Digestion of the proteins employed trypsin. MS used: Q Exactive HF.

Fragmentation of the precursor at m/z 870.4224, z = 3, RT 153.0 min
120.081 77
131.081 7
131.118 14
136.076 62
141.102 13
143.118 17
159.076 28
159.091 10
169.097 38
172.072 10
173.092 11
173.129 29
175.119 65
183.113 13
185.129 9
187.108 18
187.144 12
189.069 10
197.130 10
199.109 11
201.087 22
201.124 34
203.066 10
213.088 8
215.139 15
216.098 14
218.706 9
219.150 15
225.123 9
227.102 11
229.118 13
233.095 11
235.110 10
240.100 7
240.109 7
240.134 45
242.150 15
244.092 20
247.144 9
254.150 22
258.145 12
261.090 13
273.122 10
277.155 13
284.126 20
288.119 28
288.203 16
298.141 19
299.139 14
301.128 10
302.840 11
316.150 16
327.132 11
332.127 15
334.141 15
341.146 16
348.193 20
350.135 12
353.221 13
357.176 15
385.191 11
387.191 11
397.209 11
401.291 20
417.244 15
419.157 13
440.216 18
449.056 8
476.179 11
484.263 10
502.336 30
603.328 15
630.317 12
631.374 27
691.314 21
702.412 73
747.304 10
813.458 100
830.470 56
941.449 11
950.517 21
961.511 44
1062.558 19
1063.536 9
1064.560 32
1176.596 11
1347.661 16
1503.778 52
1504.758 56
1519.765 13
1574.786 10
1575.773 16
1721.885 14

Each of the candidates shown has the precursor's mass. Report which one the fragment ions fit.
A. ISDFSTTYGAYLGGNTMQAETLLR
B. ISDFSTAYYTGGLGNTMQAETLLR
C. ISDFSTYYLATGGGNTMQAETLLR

(C)
Count the b and y ions that match: 12 for A, 12 for B and 14 for C.

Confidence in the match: 0.99
Explained peaks:
120.081  imm(F)
136.076  imm(Y)
172.072  GGG internal
173.129  a2
175.119  y1
183.113  b2-18
201.124  b2
216.098  TGG internal
288.203  y2
298.141  b3-18
316.150  b3
348.193  YLA internal
350.135  SDF internal
401.291  y3
440.216  YYL internal
502.336  y4
631.374  y5
702.412  y6
813.458  y7-17
830.470  y7
961.511  y8
1062.558  y9
1176.596  y10
1347.661  y13
1519.765  y15
Further peaks fit a co-eluting peptide: VSAEMGLTVFAPENVNHPLWIER (3+, m/z 870.44): b2 187.108, b3 258.145, y3 417.244, y4 603.328, y7 950.517, y8 1064.560